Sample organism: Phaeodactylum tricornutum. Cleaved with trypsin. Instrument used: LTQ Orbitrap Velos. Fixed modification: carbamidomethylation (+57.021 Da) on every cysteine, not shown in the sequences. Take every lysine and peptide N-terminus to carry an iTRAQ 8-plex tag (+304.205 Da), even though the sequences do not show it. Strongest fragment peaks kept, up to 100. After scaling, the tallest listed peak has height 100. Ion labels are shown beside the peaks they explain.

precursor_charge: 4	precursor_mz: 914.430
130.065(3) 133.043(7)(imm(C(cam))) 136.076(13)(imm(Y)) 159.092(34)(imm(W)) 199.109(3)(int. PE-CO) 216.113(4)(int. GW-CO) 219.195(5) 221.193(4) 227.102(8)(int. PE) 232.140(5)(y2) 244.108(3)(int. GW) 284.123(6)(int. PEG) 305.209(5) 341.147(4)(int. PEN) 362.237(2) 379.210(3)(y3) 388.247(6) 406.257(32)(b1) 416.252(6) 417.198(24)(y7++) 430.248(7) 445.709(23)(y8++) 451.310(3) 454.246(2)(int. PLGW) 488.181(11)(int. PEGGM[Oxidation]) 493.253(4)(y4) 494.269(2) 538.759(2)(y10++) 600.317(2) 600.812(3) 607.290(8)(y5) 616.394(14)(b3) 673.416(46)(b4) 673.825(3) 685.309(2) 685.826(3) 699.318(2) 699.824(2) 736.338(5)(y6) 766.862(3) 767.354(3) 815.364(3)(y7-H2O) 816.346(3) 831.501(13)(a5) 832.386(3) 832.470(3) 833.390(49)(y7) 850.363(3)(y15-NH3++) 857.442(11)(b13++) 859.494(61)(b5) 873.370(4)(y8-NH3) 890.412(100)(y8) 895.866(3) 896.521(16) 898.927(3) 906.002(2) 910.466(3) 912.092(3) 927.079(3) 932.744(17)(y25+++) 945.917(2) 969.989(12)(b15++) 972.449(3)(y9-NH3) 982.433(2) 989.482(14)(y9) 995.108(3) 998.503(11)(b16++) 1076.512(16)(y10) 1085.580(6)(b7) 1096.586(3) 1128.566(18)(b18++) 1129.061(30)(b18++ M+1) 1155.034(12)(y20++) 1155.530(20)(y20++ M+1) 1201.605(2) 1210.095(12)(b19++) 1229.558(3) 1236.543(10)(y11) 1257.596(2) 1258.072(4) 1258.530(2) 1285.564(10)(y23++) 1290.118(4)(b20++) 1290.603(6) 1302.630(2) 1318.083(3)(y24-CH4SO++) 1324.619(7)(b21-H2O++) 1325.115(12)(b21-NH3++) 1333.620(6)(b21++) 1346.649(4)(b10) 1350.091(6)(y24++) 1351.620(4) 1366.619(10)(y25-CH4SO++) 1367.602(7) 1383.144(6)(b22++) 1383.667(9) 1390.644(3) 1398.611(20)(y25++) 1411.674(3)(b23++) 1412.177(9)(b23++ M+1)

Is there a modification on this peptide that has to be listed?
Reportable modification: yes; oxidation on M10.

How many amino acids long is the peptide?
30 residues.

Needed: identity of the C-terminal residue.
R = arginine.

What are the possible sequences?
  TPLGWPEGGM[Oxidation]PNRPQGPYYCSVGPENNFGR | confident

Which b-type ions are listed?
b1, b3, b4, b5, b7, b10, b13, b15, b16, b18, b19, b20, b21, b22 and b23.

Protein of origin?
Glutamine synthetase (PTTT1_LOCUS15412, A0A8J9X178), residues 100 to 129.

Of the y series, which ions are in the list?
y2, y3, y4, y5, y6, y7, y8, y9, y10, y11, y20, y23, y24 and y25.